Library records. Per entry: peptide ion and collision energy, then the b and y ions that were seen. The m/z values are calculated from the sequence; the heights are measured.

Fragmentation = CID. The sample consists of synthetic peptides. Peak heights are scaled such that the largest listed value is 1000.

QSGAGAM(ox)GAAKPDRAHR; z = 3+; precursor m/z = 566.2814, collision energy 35
pic 539.32 / 1000 y_4, pic 741.37 / 271 y_15²⁺, pic 613.31 / 155 y_11²⁺, pic 784.89 / 78 y_16²⁺, pic 270.16 / 61 y_4²⁺, pic 475.77 / 52 y_8²⁺
pic 511.29 / 45 y_9²⁺, pic 761.86 / 43 b_16²⁺, pic 522.25 / 31 b_12²⁺, pic 472.22 / 31 b_6, pic 712.86 / 30 y_14²⁺, pic 376.20 / 29 y_6²⁺
pic 648.83 / 27 y_12²⁺, pic 440.25 / 23 y_7²⁺, pic 383.21 / 18 y_3, pic 401.18 / 17 b_5, pic 175.12 / 17 y_1, pic 344.16 / 12 b_4
pic 657.81 / 9 b_14²⁺, pic 693.33 / 6 b_15²⁺, pic 751.40 / 5 y_6, pic 1158.52 / 4 b_13, pic 312.18 / 3 y_2, pic 327.68 / 3 y_5²⁺
pic 273.12 / 3 b_3, pic 216.10 / 3 b_2, pic 619.25 / 2 b_7

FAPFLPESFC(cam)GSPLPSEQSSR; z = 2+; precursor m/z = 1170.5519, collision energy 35
pic 1061.50 / 1000 y_19²⁺, pic 1764.79 / 666 y_16, pic 790.37 / 388 y_7, pic 1000.51 / 283 y_9, pic 882.90 / 209 y_16²⁺, pic 1550.73 / 193 b_14
pic 576.32 / 132 b_5, pic 1304.59 / 123 y_12, pic 1144.56 / 123 y_11, pic 1340.60 / 111 b_12, pic 939.44 / 109 y_17²⁺, pic 1538.69 / 100 y_14
pic 1036.51 / 62 b_9, pic 1451.66 / 58 y_13, pic 1087.54 / 56 y_10, pic 1877.87 / 31 y_17, pic 1196.54 / 30 b_10, pic 1253.57 / 27 b_11
pic 463.23 / 25 b_4, pic 477.24 / 24 y_4, pic 1667.73 / 20 y_15, pic 1097.02 / 19 y_20²⁺, pic 1991.92 / 17 b_18, pic 889.45 / 16 b_8
pic 903.45 / 15 y_8, pic 606.28 / 15 y_5, pic 802.41 / 14 b_7, pic 1863.86 / 13 b_17, pic 1734.82 / 12 b_16, pic 693.32 / 12 y_6
pic 673.37 / 5 b_6, pic 1437.65 / 5 b_13, pic 834.37 / 3 y_15²⁺, pic 769.85 / 3 y_14²⁺, pic 1647.79 / 3 b_15, pic 349.18 / 3 y_3
pic 1012.97 / 2 y_18²⁺, pic 572.78 / 2 y_11²⁺, pic 726.33 / 2 y_13²⁺, pic 652.80 / 2 y_12²⁺, pic 544.27 / 1 y_10²⁺

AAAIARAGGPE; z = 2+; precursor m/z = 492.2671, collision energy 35
pic 657.33 / 1000 y_7, pic 421.23 / 514 y_9²⁺, pic 682.40 / 303 b_8, pic 586.29 / 269 y_6, pic 327.20 / 230 b_4, pic 739.42 / 229 b_9
pic 214.12 / 220 b_3, pic 302.13 / 217 y_3, pic 770.42 / 214 y_8, pic 841.45 / 185 y_9, pic 245.11 / 181 y_2, pic 554.34 / 155 b_6
pic 385.71 / 142 y_8²⁺, pic 430.19 / 138 y_5, pic 625.38 / 129 b_7, pic 398.24 / 116 b_5, pic 359.16 / 79 y_4, pic 418.74 / 54 b_10²⁺
pic 456.75 / 51 y_10²⁺, pic 370.21 / 50 b_9²⁺, pic 143.08 / 19 b_2, pic 329.17 / 3 y_7²⁺, pic 912.49 / 2 y_10, pic 313.19 / 1 b_7²⁺
pic 148.06 / 1 y_1, pic 836.47 / 1 b_10

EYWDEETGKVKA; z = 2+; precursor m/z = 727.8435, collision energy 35
pic 1237.54 / 1000 b_10, pic 581.79 / 862 y_10²⁺, pic 861.47 / 744 y_8, pic 683.32 / 724 b_11²⁺, pic 976.49 / 690 y_9, pic 603.38 / 584 y_6
pic 663.32 / 553 y_11²⁺, pic 1162.57 / 449 y_10, pic 502.33 / 397 y_5, pic 1138.47 / 261 b_9, pic 317.22 / 203 y_3, pic 302.19 / 195 y_6²⁺
pic 431.24 / 172 y_8²⁺, pic 852.30 / 168 b_6, pic 594.22 / 167 b_4, pic 218.15 / 158 y_2, pic 479.19 / 150 b_3, pic 293.11 / 140 b_2
pic 953.35 / 135 b_7, pic 619.27 / 102 b_10²⁺, pic 488.75 / 100 y_9²⁺, pic 445.31 / 100 y_4, pic 732.43 / 56 y_7, pic 1010.37 / 53 b_8
pic 569.74 / 25 b_9²⁺

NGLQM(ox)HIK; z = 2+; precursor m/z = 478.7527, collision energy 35
pic 672.35 / 1000 y_5, pic 421.73 / 910 y_7²⁺, pic 810.39 / 504 b_7, pic 285.16 / 490 b_3, pic 393.22 / 361 y_6²⁺, pic 544.29 / 313 y_4
pic 697.31 / 201 b_6, pic 413.21 / 176 b_4, pic 260.20 / 161 y_2, pic 397.26 / 146 y_3, pic 147.11 / 142 y_1, pic 172.07 / 125 b_2
pic 785.43 / 107 y_6, pic 405.70 / 60 b_7²⁺, pic 842.46 / 45 y_7, pic 336.68 / 40 y_5²⁺, pic 560.25 / 38 b_5, pic 349.16 / 24 b_6²⁺

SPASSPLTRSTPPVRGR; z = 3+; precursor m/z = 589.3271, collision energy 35
pic 755.93 / 1000 y_14²⁺, pic 791.44 / 972 y_15²⁺, pic 668.89 / 880 y_12²⁺, pic 712.41 / 536 y_13²⁺, pic 341.21 / 338 y_6²⁺, pic 681.42 / 326 y_6
pic 256.13 / 162 b_3, pic 1085.56 / 113 b_11, pic 185.09 / 104 b_2, pic 343.16 / 68 b_4, pic 513.30 / 55 y_9²⁺, pic 796.43 / 55 b_16²⁺
pic 543.28 / 50 b_11²⁺, pic 492.76 / 46 b_10²⁺, pic 767.92 / 44 b_15²⁺, pic 430.19 / 38 b_5, pic 449.24 / 36 b_9²⁺, pic 620.37 / 33 y_11²⁺
pic 839.97 / 28 y_16²⁺, pic 435.25 / 27 y_8²⁺, pic 292.68 / 26 y_5²⁺, pic 584.36 / 24 y_5, pic 869.50 / 23 y_8, pic 487.31 / 22 y_4
pic 232.14 / 20 y_2, pic 244.16 / 20 y_4²⁺, pic 640.33 / 20 b_7, pic 640.34 / 20 b_13²⁺, pic 897.48 / 19 b_9, pic 741.38 / 17 b_8
pic 388.24 / 15 y_3, pic 391.74 / 14 y_7²⁺, pic 527.25 / 14 b_6, pic 984.51 / 12 b_10, pic 175.12 / 11 y_1, pic 591.81 / 9 b_12²⁺
pic 1336.78 / 2 y_12, pic 1279.66 / 2 b_13, pic 1182.61 / 1 b_12, pic 194.62 / 1 y_3²⁺, pic 1025.60 / 1 y_9, pic 1126.64 / 1 y_10

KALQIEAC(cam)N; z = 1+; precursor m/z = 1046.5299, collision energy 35
pic 914.48 / 1000 b_8, pic 754.45 / 643 b_7, pic 683.41 / 431 b_6, pic 554.37 / 267 b_5, pic 847.40 / 84 y_7, pic 734.31 / 75 y_6
pic 606.26 / 69 y_5, pic 918.43 / 61 y_8, pic 441.28 / 56 b_4, pic 313.22 / 28 b_3, pic 493.17 / 22 y_4, pic 364.13 / 12 y_3
pic 293.09 / 1 y_2

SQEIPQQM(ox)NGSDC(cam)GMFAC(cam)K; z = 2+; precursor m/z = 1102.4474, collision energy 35
pic 873.84 / 1000 y_15²⁺, pic 1746.67 / 191 y_15, pic 930.38 / 90 y_16²⁺, pic 1393.50 / 38 y_12, pic 458.22 / 35 b_4, pic 1246.46 / 31 y_11
pic 1132.42 / 27 y_10, pic 525.25 / 27 y_4, pic 988.37 / 23 y_8, pic 1072.47 / 21 b_9, pic 1521.56 / 21 y_13, pic 345.14 / 21 b_3
pic 1331.55 / 21 b_12, pic 1058.93 / 14 y_18²⁺, pic 1075.40 / 13 y_9, pic 1679.65 / 13 b_15, pic 811.39 / 12 b_7, pic 958.43 / 12 b_8
pic 713.31 / 12 y_6, pic 1826.71 / 11 b_16, pic 1491.58 / 11 b_13, pic 1897.75 / 10 b_17, pic 378.18 / 10 y_3, pic 683.34 / 9 b_6
pic 656.29 / 9 y_5, pic 1216.53 / 7 b_11, pic 825.31 / 6 y_14²⁺, pic 761.28 / 4 y_13²⁺, pic 555.28 / 1 b_5, pic 697.25 / 1 y_12²⁺
pic 1548.61 / 1 b_14, pic 307.14 / 1 y_2, pic 566.71 / 1 y_10²⁺, pic 1129.49 / 1 b_10